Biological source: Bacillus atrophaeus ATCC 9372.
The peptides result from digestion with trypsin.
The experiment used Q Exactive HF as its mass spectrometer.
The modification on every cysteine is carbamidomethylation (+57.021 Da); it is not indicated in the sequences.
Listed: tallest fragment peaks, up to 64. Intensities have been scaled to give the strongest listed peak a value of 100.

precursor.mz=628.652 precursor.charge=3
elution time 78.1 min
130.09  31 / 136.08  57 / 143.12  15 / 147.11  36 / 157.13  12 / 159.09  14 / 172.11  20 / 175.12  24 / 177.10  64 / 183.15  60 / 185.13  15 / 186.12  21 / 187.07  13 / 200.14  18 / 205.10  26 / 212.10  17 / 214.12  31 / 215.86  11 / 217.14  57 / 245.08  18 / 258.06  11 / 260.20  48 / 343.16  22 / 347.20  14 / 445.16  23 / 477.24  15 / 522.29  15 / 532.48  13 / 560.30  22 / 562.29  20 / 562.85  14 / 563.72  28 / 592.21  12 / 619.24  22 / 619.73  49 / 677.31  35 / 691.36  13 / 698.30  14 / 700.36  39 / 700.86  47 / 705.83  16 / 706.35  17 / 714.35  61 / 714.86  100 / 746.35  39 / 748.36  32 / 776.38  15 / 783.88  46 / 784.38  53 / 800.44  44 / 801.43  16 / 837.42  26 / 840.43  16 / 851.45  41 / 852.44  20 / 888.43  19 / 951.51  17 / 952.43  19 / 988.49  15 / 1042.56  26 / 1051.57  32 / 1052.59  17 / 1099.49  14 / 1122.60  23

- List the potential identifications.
  GFIADEEATVYKGQDLK (confident, 99%)

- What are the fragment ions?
  130.09 (y_1-NH3) | 136.08 (immonium Y) | 147.11 (y_1) | 177.10 (a_2) | 205.10 (b_2) | 260.20 (y_2) | 445.16 (int(ADEE)) | 560.30 (y_5) | 746.35 (b_14-H2O++) | 748.36 (y_13++) | 783.88 (y_14++) | 784.38 (y_14++ iso1) | 840.43 (y_15++) | 851.45 (y_7) | 1051.57 (y_9) | 1122.60 (y_10)

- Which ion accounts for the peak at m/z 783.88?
  That peak, m/z 783.88, is y_14++: the last 14 residues (ADEEATVYKGQDLK), charge 2+.

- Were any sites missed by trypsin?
  1, C-terminal to K12.

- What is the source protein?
  ATP-binding teichoic acid transporter component (BATR1942_19690, A0ABN3ZIT1), residues 342 to 358.

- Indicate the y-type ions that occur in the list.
  y1, y2, y5, y7, y9, y10, y13, y14 and y15.